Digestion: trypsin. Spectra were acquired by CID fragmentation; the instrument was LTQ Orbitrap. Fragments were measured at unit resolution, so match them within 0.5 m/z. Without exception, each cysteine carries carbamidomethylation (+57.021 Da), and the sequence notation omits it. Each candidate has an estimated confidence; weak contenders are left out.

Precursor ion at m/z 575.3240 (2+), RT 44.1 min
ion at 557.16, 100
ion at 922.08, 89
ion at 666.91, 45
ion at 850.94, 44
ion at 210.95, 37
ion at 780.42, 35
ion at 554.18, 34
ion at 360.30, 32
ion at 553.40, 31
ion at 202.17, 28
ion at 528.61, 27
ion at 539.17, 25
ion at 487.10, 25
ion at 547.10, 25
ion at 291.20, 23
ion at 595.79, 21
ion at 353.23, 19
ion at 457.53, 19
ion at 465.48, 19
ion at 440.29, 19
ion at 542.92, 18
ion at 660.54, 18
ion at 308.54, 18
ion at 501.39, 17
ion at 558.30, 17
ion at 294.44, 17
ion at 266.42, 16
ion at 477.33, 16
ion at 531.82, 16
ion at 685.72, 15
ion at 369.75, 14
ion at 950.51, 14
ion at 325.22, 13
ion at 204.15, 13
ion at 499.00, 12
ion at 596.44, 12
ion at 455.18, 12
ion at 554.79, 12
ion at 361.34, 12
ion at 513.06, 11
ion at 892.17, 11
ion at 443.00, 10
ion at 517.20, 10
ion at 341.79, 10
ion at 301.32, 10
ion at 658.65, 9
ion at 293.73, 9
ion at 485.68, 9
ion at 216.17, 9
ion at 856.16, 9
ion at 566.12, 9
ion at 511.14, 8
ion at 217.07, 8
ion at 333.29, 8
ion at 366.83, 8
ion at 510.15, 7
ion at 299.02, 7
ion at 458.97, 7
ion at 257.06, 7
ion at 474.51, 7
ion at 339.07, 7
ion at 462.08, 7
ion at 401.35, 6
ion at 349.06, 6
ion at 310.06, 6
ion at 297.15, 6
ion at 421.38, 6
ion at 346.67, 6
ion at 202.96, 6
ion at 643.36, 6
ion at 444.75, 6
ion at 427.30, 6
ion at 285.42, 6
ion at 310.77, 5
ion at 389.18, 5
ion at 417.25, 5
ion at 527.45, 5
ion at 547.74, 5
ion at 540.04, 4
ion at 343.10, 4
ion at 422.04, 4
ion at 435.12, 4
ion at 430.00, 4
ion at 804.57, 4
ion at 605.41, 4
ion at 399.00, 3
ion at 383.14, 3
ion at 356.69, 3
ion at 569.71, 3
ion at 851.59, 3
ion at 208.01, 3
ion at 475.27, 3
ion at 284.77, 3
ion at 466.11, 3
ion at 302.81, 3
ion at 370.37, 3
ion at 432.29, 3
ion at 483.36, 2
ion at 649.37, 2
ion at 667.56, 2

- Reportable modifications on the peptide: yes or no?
  No.

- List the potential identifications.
  1. INAALIEMFK (confidence 95%)

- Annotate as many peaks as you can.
  554.18 is y4, 666.91 is y5, 780.42 is y6, 922.08 is y8, 299.02 is b3, 856.16 is b8, 210.95 is b2-NH3, 466.11 is b5-NH3, 566.12 is parent-H2O++

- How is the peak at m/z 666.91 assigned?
  It is y5 at m/z 666.91: the last 5 residues (IEMFK), charge 1+.

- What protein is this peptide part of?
  Phosphoribosylaminoimidazole-succinocarboxamide synthase (purC, A0A2T5IIL1), residues 158 to 167.

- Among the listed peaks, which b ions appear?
  b3 and b8.

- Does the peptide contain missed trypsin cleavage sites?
  The peptide contains none.